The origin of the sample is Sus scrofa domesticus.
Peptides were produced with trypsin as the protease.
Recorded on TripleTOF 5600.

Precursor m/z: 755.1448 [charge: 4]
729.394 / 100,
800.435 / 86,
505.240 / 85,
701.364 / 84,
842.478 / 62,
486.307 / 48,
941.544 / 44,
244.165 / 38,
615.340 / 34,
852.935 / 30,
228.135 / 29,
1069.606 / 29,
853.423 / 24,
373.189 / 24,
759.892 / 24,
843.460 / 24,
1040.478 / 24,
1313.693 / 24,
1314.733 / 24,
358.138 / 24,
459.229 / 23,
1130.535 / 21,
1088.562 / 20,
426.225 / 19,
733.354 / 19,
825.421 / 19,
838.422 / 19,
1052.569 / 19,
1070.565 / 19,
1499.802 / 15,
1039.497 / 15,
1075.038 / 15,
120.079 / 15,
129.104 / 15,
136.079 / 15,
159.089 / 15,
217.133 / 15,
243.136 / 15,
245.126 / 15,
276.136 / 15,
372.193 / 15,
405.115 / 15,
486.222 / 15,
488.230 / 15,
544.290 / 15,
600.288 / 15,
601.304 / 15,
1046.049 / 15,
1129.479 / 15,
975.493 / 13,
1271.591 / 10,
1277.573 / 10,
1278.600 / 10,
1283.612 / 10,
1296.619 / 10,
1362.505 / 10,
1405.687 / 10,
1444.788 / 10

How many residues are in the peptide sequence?
Peptide length = 26 residues.

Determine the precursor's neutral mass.
3016.550 Da; that is (m/z − 1.00728) times 4.

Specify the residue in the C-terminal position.
Lysine, written K.

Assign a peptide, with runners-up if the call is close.
KFNDPVVQSDM[Oxidation]KLWPFQVINEGGKPK
How sure: almost certain

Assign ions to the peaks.
y2 244.165; y5 486.307; y6 615.340; y7 729.394; y8 842.478; y9 941.544; y10 1069.606; y13 1499.802; b4 505.240; b6 701.364; b7 800.435; b10 1130.535; b11 1277.573; b12 1405.687; b13++ 759.892; b14++ 852.935; b15+++ 601.304; b18++ 1088.562; y1-H2O 129.104; y10-NH3 1052.569; b3-NH3 373.189; internal VQ 228.135; internal FQ 276.136; internal NEGG 358.138; immonium F 120.079; immonium W 159.089

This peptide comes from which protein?
Heat shock 70 kDa protein 1-like (HSPA1L, A5A8V7), residues 79 to 104; the same sequence is also encoded elsewhere (other genes: 1).

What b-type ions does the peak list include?
b4, b6, b7, b10, b11, b12, b13, b14, b15 and b18.

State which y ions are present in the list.
y2, y5, y6, y7, y8, y9, y10 and y13.

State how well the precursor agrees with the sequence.
Calc. m/z 755.1443, error +0.7 ppm.